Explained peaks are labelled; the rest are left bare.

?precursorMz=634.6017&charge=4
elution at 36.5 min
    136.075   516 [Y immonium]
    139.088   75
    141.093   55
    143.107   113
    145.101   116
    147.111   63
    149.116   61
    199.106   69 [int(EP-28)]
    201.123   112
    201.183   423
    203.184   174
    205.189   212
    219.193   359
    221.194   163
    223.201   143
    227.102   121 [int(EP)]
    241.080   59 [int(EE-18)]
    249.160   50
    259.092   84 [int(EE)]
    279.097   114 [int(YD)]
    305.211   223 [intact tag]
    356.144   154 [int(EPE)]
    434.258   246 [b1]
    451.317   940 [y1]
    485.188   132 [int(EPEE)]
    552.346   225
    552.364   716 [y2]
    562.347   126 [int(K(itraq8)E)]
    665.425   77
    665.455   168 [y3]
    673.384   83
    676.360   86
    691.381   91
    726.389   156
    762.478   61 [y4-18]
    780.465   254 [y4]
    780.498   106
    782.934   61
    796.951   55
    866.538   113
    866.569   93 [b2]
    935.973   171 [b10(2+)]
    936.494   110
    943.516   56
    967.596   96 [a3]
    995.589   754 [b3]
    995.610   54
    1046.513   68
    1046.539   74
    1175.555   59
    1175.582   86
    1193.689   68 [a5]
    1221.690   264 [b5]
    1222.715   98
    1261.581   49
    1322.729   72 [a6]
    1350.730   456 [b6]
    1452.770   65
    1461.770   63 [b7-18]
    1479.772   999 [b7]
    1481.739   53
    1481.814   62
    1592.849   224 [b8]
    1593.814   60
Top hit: (itraq8)-EK(itraq8)EPEEELYDLTK(itraq8), very high
Molecular formula: C92[13C]21H183N24[15N]3O37
Theoretical neutral mass: 2534.3884 Da
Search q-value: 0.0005
Protein: PH domain-containing protein (FERMT3, A0ABI8AMF2)
Location: 154-166
Protein's organism: Felis catus
Measured neutral mass: 2534.378 Da

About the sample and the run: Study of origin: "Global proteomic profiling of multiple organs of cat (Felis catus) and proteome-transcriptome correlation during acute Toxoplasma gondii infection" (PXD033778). organism=Felis catus. Tissue lysed in urea/thiourea, trypsin digestion, 8-plex iTRAQ labelling, SCX into 20 fractions, nanoLC on C18, TripleTOF 5600 data-dependent acquisition. Recorded for this sample: time: 7 days post-infection. The digestion used trypsin. Measurements were performed with TripleTOF 5600 as the instrument.